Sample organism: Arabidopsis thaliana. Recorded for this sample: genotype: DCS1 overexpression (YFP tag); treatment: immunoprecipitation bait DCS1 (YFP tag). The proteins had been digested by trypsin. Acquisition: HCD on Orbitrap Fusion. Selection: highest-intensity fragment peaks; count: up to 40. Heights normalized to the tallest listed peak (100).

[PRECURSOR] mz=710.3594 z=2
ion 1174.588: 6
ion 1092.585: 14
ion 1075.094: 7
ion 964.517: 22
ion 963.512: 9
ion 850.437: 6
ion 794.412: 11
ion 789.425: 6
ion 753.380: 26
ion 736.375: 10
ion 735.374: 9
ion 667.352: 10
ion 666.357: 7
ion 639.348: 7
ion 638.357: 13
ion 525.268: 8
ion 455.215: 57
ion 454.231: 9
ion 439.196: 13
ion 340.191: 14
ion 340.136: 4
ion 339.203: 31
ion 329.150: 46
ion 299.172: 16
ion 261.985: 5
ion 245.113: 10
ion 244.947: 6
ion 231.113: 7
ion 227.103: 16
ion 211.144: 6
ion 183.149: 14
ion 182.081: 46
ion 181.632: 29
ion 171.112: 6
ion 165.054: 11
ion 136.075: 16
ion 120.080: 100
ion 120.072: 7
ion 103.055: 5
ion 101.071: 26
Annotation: {"Q immonium": 101.071, "F immonium": 120.080, "Y immonium": 136.075, "b2": 171.112, "y1": 182.081, "internal PI-CO": 183.149, "internal PI": 211.144, "internal PE": 227.103, "b3": 299.172, "y2": 329.150, "internal PIQ": 339.203, "y3-H2O": 439.196, "internal DPIQ": 454.231, "internal PELD": 455.215, "b5": 525.268, "b6": 638.357, "y5": 667.352, "b7-H2O": 735.374, "b7": 753.380, "b8": 850.437, "b9": 963.512}
Ranked matches:
#1 LGQPELDPIQFY (very high)
Elemental formula: C67H98N14O20
Calculated monoisotopic mass: 1418.7082 Da
Precursor error: -2.8 ppm
Intensity explained: 72%
Bond coverage: 9 of 11
Peptide ends: one end was not made by the enzyme
Residues the ladder does not order: L1-G2, P4-E5